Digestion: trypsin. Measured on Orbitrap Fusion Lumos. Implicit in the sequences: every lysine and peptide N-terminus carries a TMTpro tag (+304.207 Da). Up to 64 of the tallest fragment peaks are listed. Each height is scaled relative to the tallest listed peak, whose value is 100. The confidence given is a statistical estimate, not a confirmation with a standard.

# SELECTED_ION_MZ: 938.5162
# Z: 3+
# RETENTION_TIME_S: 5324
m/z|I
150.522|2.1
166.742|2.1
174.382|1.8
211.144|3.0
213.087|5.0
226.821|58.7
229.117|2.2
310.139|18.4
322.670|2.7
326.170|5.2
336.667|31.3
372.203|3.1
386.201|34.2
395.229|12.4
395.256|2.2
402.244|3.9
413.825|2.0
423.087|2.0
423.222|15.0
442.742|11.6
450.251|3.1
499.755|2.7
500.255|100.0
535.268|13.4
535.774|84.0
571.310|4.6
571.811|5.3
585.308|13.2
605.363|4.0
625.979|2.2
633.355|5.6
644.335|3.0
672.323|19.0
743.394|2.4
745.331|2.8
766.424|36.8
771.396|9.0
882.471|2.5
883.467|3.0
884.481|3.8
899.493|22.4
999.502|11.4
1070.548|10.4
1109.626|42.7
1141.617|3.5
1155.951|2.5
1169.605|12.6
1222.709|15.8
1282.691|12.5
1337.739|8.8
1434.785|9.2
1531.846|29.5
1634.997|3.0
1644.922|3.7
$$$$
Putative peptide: DDHVLDAVLPPDIPIPSIAEVQR
Probability correct: 99%
Formula: C120[13C]7H206N30[15N]2O39
Explained intensity: 85%
Bond coverage: 14 of 22
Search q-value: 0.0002
Measured neutral mass: 2812.527 Da
Stretches of unproven order: D1-D2, P14-I15, P16-E20, V21-R23
Fragment ions:
211.144 → int. LP
213.087 → int. PD
229.117 → int. LD
310.139 → int. PPD
326.170 → int. PDI
336.667 → b3^2
386.201 → b4^2
395.229 → int. PIPS
402.244 → y3
423.222 → int. LPPD
442.742 → b5^2
450.251 → y8^2
500.255 → b6^2
535.268 → b2
535.774 → b7^2
585.308 → b8^2
633.355 → int. PPDIPI
644.335 → a3
672.323 → b3
743.394 → a4
766.424 → y14^2
771.396 → b4
882.471 → y8-17
884.481 → b5
899.493 → y8
999.502 → b6
1070.548 → b7
1109.626 → y10
1141.617 → a8
1169.605 → b8
1222.709 → y11
1282.691 → b9
1337.739 → y12
1434.785 → y13
1531.846 → y14
1644.922 → y15